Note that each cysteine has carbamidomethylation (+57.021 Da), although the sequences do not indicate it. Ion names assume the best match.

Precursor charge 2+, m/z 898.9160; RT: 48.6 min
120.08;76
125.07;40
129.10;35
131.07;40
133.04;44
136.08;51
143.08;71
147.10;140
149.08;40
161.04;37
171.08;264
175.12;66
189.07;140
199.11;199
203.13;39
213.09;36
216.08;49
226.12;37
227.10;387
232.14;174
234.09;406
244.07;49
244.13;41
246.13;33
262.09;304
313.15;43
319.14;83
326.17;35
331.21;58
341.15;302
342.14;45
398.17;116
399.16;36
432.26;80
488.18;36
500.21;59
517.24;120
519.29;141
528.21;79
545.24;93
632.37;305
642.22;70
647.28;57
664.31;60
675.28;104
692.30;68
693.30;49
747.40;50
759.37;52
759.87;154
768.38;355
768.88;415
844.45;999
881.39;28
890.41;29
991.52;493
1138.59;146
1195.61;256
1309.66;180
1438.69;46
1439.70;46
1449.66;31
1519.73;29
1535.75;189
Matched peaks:
| m/z | ion |
|---|---|
| 175.12 | y1 |
| 232.14 | y2 |
| 331.21 | y3 |
| 432.26 | y4 |
| 519.29 | y5 |
| 632.37 | y6 |
| 747.40 | y7 |
| 844.45 | y8 |
| 991.52 | y9 |
| 1138.59 | y10 |
| 1195.61 | y11 |
| 1309.66 | y12 |
| 1438.69 | y13 |
| 1535.75 | y14 |
| 768.38 | y14(2+) |
| 262.09 | b2 |
| 488.18 | b4 |
| 759.37 | y14-18(2+) |
| 759.87 | y14-17(2+) |
| 244.07 | b2-18 |
| 642.22 | b6-17 |
| 133.04 | a1 |
| 234.09 | a2 |
| 890.41 | parent-17(2+) |
| 199.11 | internal-TP |
| 213.09 | internal-PD |
| 227.10 | internal-PE |
| 319.14 | internal-NGF |
| 326.17 | internal-PDL |
| 341.15 | internal-PEN |
| 398.17 | internal-PENG |
| 545.24 | internal-PENGF |
| 692.30 | internal-PENGFF |
| 120.08 | F immonium |
| 768.88 | y14(2+) 13C |
| 1439.70 | y13 13C |
Candidate: CTPENGFFPDLSTVGR [high]
Modified residues: only the fixed ones; Theoretical neutral mass: 1795.8199 Da; Mass error: -1.4 ppm; Cleavages seen: 14 of 15; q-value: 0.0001; Measured neutral mass: 1795.817 Da; Order not shown by the fragments: C1-T2

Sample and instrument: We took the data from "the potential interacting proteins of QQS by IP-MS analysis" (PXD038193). Material from Arabidopsis thaliana was analysed. Conditions of this sample: material: anthers; time: flower stage 12-15; genotype: QQS overexpression (35S:QQS-Flag); extract: anti-FLAG immunoprecipitation. The enzyme used for digestion was trypsin. Fragmentation was carried out by HCD, with LTQ as the instrument.